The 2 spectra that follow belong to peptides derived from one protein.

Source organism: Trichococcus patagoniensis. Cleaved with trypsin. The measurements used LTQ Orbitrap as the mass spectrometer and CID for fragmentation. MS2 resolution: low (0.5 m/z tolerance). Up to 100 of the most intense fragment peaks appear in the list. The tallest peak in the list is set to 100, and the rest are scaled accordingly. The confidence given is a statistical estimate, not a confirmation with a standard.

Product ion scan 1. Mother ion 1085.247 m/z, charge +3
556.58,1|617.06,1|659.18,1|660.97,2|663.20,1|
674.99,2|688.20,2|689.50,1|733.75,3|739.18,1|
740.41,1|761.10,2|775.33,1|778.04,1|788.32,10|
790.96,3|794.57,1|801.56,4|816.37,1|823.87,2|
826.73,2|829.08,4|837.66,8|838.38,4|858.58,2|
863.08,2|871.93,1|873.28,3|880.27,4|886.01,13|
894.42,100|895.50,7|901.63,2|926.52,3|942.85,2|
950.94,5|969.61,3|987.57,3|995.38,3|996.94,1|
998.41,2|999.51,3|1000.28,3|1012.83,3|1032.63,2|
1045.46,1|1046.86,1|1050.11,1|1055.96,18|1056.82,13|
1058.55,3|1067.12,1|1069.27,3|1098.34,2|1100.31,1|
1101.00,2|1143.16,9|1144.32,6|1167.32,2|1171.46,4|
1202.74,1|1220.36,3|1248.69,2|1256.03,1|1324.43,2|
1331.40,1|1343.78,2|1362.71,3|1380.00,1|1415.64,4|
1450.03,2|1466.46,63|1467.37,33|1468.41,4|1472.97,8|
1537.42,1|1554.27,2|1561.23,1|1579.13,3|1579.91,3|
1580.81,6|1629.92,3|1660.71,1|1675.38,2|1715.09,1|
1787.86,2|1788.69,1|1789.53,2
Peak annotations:
- 894.42: b16++
- 1466.46: y12
- 1467.37: y12 isotope
- 1055.96: b19++
- 788.32: y6
- 1143.16: y9
- 1472.97: b26++
- 837.66: b15++ or y14-H2O++
- 1144.32: y9 isotope
- 950.94: y16-H2O++
- 733.75: y12++
- 999.51: b18++
- 688.20: b6
- 1787.86: b16
- 1554.27: b27++
- 1788.69: b16 isotope
Call: VLFKEASSKEESLLLLPILPEEYEADYK
Probability: 99%

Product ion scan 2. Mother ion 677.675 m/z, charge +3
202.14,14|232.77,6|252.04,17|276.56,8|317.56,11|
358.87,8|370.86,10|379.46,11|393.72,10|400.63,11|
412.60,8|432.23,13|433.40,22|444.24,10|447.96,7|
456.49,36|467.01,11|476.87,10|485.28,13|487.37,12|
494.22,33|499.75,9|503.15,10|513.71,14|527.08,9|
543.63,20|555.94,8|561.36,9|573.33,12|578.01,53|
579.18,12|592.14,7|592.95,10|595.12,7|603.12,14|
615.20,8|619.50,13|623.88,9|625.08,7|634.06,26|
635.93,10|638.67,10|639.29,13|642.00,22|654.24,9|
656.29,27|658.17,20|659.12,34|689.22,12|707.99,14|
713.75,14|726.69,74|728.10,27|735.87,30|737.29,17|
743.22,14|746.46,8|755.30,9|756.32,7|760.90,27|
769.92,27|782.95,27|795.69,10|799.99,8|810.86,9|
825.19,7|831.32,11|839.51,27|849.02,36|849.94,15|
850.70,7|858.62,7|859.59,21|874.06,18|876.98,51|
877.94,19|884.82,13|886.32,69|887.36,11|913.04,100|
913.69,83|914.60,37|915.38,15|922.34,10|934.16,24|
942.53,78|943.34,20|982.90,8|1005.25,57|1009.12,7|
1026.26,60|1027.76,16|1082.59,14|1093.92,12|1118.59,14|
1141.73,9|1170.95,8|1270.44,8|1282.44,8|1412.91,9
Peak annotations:
- 913.04: b9
- 942.53: b18++
- 726.69: b14-H2O++
- 886.32: b17++
- 1026.26: b10
- 1005.25: y9
- 578.01: b11++
- 849.02: b16-H2O++
- 494.22: y9-H2O++
- 735.87: b14++
- 642.00: b6
- 874.06: y16++
- 743.22: y7-H2O
- 513.71: b10++
- 635.93: b12++
- 638.67: y12++
- 503.15: y9++
- 755.30: b7
- 1270.44: b12
- 595.12: y11++
- 825.19: b8-NH3
- 1009.12: b10-NH3
- 447.96: b9-H2O++
Call: IAVNDELSAIEDSIEDGLK
Probability: 99%

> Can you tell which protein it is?
Ribosomal RNA small subunit methyltransferase H (rsmH, A0A2T5IR35).

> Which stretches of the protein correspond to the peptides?
IAVNDELSAIEDSIEDGLK (215-233), VLFKEASSKEESLLLLPILPEEYEADYK (256-283).

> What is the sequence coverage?
15%, that is 47 of 316 residues.